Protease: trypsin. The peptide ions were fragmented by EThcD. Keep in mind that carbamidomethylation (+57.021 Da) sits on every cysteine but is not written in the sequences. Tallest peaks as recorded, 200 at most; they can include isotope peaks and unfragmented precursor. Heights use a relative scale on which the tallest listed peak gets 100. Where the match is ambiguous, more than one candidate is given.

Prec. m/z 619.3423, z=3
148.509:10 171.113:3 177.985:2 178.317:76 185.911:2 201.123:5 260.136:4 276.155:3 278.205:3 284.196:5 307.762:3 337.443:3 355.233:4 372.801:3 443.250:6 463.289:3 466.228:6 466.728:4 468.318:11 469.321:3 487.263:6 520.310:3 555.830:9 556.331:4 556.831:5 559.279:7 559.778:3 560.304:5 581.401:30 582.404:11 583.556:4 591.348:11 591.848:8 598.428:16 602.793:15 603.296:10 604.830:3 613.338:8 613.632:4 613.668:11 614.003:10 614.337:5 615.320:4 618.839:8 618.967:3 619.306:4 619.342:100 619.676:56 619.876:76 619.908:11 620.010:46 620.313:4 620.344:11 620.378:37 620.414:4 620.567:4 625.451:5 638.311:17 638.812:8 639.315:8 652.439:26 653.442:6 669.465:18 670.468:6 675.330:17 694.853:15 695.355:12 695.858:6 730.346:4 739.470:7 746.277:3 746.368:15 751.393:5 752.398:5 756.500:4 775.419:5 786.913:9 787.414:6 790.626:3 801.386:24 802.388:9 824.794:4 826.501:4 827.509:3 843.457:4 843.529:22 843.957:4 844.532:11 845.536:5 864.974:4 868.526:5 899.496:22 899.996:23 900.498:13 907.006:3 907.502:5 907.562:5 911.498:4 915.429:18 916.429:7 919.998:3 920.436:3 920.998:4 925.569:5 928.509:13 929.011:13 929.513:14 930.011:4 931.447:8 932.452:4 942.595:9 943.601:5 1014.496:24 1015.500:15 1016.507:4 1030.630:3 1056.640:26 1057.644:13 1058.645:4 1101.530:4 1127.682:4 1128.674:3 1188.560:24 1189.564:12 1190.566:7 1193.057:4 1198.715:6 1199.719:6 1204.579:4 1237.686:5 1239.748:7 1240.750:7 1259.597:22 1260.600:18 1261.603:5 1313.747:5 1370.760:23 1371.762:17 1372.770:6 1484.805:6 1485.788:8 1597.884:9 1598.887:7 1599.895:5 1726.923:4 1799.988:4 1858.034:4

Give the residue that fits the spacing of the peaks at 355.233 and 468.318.
A residue mass of 113.084, that of leucine or isoleucine (L/I), matches the observed gap of 113.085.

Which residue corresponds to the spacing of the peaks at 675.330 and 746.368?
With a residue mass of 71.037, alanine (A) matches the gap of 71.038.

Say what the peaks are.
y2 276.155 | y5 560.304 | y6 675.330 | y7 746.368 | y9 931.447 | y9++ 466.228 | y11++ 559.279 | y12 1204.579 | y12++ 602.793 | y13++ 638.311 | y14++ 694.853 | y15++ 751.393 | y16++ 786.913 | y17++ 843.457 | z2 260.136 | z4 487.263 | z7 730.346 | z8 801.386 | z10 1014.496 | z11 1101.530 | z12 1188.560 | z13 1259.597 | b2 171.113 | b3 284.196 | b4 355.233 | b5 468.318 | b6 581.401 | b7 652.439 | b8 739.470 | b9 826.501 | c6 598.428 | c7 669.465 | c8 756.500 | c9 843.529 | c10 942.595 | c11 1056.640 | c12 1127.682 | c13 1198.715 | c14 1313.747 | c15 1370.760 | c16 1484.805 | c17 1597.884 | c18 1726.923 | z8+H 802.388 | z10+H 1015.500 | z12+H 1189.564 | z13+H 1260.600 | precursor-H2O+++ 613.338 | precursor-NH3+++ 613.668 | precursor+++ 619.342 | precursor++ 928.509 | y9++ iso1 466.728 | b5 iso1 469.321 | y11++ iso1 559.778 | b6 iso1 582.404 | y12++ iso1 603.296 | precursor-NH3+++ iso1 614.003 | precursor-NH3+++ iso2 614.337 | precursor+++ iso1 619.676 | precursor+++ iso2 620.010 | precursor+++ iso3 620.344 | y13++ iso1 638.812 | y13++ iso2 639.315 | b7 iso1 653.442 | c7 iso1 670.468 | y14++ iso1 695.355 | y14++ iso2 695.858 | y16++ iso1 787.414 | b9 iso1 827.509 | y17++ iso1 843.957 | c9 iso1 844.532 | c9 iso2 845.536 | precursor++ iso1 929.011 | precursor++ iso2 929.513 | precursor++ iso3 930.011 | y9 iso1 932.452 | c10 iso1 943.601 | z10+H iso1 1016.507 | c11 iso1 1057.644 | c11 iso2 1058.645 | z12+H iso1 1190.566 | c13 iso1 1199.719 | z13+H iso1 1261.603 | c15 iso1 1371.762 | c15 iso2 1372.770 | c17 iso1 1598.887 | c17 iso2 1599.895

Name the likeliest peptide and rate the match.
GLIALLASSVNAADGNIEK (99%)

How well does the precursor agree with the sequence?
theoretical_mz=619.3423; error=0.0 ppm.

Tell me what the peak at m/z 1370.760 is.
It is c15 at m/z 1370.760: the first 15 residues (GLIALLASSVNAADG), charge 1+.

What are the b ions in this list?
b2, b3, b4, b5, b6, b7, b8 and b9.

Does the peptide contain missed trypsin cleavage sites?
It has none.